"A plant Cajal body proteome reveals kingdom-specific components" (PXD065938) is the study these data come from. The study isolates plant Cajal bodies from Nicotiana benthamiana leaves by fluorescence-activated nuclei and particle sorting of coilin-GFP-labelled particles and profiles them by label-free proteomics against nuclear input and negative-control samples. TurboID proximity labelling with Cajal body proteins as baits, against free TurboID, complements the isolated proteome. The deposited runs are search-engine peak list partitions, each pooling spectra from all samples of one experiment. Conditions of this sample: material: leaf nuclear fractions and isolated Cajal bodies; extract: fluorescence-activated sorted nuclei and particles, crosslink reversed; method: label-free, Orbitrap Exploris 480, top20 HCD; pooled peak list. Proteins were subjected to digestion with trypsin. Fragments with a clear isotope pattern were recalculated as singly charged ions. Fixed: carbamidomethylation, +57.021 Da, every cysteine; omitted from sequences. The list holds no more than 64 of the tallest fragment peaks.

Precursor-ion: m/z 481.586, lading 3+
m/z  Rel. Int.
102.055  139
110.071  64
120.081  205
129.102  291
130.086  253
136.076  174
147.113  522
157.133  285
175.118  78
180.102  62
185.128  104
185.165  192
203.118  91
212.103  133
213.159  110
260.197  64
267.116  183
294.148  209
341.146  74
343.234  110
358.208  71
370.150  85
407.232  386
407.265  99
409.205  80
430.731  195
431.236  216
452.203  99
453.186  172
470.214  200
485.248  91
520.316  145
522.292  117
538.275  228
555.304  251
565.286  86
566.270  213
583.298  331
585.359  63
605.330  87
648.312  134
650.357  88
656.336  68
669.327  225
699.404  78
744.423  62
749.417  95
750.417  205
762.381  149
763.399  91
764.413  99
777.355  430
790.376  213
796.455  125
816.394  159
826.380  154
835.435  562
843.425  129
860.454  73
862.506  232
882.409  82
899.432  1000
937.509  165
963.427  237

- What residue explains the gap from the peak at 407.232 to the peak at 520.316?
  Gap of 113.084 observed, consistent with residue mass 113.084 for leucine or isoleucine (L/I).

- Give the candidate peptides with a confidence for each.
  QFHGIPNEILM(+15.99)K, 0.99

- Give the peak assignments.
  E immonium 102.06, H immonium 110.07, F immonium 120.08, y1-H2O+ 129.10, y1-NH3+ 130.09, y1+ 147.11, y2+ 294.15, internal-PNE 341.15, y3-CH4SO+ 343.23, y3+ 407.23, y7++ 430.73, y7++ 13C 431.24, b4-H2O+ 452.20, b4-NH3+ 453.19, b4+ 470.21, y4+ 520.32, a5+ 555.30, b5-H2O+ 565.29, b5-NH3+ 566.27, b5+ 583.30, y5-CH4SO+ 585.36, y6-CH4SO+ 699.40, y6+ 763.40, y7-CH4SO+ 796.46, y7-NH3+ 843.43, y7+ 860.45